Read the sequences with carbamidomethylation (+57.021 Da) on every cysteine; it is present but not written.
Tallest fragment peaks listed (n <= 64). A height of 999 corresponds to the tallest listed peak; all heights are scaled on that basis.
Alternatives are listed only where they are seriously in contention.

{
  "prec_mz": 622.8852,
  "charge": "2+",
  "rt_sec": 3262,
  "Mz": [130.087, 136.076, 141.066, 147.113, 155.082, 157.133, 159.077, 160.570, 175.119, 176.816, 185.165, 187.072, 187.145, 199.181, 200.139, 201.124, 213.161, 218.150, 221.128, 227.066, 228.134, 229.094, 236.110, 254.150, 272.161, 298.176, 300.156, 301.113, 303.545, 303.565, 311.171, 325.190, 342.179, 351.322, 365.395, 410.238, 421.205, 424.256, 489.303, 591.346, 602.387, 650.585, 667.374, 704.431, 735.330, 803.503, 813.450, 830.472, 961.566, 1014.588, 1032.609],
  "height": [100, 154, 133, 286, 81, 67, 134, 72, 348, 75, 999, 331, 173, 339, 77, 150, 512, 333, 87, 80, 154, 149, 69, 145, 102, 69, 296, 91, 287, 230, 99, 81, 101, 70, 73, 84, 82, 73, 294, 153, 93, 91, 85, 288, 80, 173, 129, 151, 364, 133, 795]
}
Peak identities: 175.119 (y1); 591.346 (y5); 704.431 (y6); 803.503 (y7); 961.566 (y9); 1032.609 (y10); 213.161 (b2); 1014.588 (y10-H2O); 424.256 (b5-H2O); 185.165 (a2)
First choice: VLAGTVITTITR
Estimated confidence: 99%
PTMs: none; Calculated monoisotopic mass: 1243.7500 Da; Error: +4.7 ppm; Explained intensity: 40%; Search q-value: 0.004; Organism: Equus caballus; Measured neutral mass: 1243.756 Da; Termini: one end was not made by the enzyme

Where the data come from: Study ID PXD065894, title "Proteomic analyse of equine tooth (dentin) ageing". Sampled organism(s): Equus caballus. Experimental condition: material: dentin. Digestion protease: trypsin. Instrument used: Q Exactive HF.